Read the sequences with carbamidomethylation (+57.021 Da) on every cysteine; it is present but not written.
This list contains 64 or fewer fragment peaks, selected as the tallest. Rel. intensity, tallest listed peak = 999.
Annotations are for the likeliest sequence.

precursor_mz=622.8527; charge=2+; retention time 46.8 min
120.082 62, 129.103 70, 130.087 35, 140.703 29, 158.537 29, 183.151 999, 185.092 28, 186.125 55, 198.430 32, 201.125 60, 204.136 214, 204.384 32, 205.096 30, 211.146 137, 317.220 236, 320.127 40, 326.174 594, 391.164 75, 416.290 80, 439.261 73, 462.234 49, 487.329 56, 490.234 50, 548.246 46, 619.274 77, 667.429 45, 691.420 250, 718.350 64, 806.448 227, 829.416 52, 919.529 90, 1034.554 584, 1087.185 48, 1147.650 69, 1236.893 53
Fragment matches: 204.14 [y2 +GK], 317.22 [y3 +L], 416.29 [y4 +V], 487.33 [y5 +A], 691.42 [y7 +GF], 806.45 [y8 +D], 919.53 [y9 +I], 1034.55 [y10 +D], 1147.65 [y11 +I], 211.15 [b2 +PI], 326.17 [b3 +D], 439.26 [b4 +I], 829.42 [b8], 129.10 [y1-18], 130.09 [y1-17], 186.13 [y2-18], 183.15 [a2], 320.13 [int(DGF)], 391.16 [int(DGFA)], 120.08 [imm(F)]
Best match: PIDIDGFAVLGK
Estimated confidence: near certain, 99%
Mods: none
Chemical formula: C58H93N13O17
Monoisotopic mass: 1243.6812 Da
Precursor mass error: +7.7 ppm
Matched intensity: 86%
Protein's organism: Homo sapiens
Measured neutral mass: 1243.691 Da
Order not fixed by the main ion series: G6-F7, G11-K12

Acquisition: The sample analysed here came from Homo sapiens. Fragmentation | HCD.